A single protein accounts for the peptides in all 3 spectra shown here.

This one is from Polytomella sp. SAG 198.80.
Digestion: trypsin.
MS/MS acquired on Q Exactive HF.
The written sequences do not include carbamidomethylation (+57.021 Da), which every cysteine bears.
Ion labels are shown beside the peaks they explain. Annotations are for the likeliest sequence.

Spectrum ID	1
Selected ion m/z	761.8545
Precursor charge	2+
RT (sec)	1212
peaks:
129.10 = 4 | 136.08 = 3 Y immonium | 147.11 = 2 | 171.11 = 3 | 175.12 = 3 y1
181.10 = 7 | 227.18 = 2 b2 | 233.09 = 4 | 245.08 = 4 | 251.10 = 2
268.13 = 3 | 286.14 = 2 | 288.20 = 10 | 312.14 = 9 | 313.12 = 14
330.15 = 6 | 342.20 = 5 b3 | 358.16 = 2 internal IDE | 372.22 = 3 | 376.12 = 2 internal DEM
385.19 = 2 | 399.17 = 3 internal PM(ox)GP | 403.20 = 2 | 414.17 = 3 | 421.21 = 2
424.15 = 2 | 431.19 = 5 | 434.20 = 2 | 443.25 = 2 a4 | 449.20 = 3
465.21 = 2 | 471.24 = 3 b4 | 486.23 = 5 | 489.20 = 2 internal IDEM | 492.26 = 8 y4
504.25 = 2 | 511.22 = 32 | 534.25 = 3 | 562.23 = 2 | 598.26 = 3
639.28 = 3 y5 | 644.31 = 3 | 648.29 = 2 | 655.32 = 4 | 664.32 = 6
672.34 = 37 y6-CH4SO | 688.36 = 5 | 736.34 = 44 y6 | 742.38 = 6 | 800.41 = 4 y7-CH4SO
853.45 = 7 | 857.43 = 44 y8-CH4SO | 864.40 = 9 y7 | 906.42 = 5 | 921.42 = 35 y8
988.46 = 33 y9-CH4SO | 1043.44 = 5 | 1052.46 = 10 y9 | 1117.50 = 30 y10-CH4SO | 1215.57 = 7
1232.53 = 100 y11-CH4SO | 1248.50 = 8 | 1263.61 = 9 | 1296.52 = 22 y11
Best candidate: LIDEMGQPM(ox)GPYR
Reliability: very strong
Alternatives: none found

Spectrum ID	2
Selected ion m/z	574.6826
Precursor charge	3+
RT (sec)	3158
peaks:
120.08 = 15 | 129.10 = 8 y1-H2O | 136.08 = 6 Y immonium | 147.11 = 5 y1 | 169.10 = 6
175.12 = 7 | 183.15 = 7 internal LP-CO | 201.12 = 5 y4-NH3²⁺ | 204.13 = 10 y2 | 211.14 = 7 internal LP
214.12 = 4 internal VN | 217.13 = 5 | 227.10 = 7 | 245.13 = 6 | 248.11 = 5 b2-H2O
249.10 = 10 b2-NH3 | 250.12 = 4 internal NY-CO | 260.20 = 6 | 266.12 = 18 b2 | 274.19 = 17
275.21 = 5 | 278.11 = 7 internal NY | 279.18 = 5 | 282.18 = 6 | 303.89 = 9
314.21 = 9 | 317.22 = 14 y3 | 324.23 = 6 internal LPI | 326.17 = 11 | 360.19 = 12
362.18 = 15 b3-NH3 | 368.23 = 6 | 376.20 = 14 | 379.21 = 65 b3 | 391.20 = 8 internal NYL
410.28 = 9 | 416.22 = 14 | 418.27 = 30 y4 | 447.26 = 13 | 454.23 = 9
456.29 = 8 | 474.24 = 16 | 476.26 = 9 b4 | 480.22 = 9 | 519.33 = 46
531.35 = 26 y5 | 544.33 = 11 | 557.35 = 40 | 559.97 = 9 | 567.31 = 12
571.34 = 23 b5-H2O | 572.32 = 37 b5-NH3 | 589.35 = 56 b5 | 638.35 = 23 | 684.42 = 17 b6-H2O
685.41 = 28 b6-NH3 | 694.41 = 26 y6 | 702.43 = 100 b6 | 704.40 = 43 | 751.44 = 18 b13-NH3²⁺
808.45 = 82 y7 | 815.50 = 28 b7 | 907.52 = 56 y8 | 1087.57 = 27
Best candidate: QHLPIILVNYLTLGK
Reliability: very strong
Alternatives: none found

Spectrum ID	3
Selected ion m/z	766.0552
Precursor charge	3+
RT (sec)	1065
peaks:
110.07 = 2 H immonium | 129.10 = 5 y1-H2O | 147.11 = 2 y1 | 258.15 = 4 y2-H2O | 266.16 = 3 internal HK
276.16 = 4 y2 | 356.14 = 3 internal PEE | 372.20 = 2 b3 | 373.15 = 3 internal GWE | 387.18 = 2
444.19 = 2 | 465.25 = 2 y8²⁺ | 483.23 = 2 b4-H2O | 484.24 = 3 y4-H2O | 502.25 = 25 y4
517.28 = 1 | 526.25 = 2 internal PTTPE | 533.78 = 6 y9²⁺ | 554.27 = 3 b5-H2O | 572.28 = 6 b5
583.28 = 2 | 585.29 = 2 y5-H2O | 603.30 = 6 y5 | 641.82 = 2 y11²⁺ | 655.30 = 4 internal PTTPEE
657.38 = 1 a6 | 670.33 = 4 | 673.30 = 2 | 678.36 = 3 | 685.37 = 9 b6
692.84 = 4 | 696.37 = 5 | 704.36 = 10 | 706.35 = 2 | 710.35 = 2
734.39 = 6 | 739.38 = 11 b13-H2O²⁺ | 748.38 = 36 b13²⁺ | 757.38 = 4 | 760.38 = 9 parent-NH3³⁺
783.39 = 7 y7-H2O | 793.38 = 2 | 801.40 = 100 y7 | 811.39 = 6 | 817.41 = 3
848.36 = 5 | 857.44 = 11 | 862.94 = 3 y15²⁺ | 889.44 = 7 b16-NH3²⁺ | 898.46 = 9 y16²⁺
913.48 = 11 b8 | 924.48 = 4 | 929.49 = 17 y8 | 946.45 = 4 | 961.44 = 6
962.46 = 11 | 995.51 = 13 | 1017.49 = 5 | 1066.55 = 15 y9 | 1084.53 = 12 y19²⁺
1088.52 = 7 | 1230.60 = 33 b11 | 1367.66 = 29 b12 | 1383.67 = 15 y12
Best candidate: KGWEAIDLTTDHKPTTPEEK
Reliability: very strong
Alternatives: none found

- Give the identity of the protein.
  PPM-type phosphatase domain-containing protein (PPAR00522_LOCUS8103, A0A7S0YI47, Polytomella parva).

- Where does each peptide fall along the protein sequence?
  QHLPIILVNYLTLGK (208-222), KGWEAIDLTTDHKPTTPEEK (281-300), LIDEMGQPMGPYR (313-325).

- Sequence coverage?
  Coverage: 48 of 438 residues, 11%.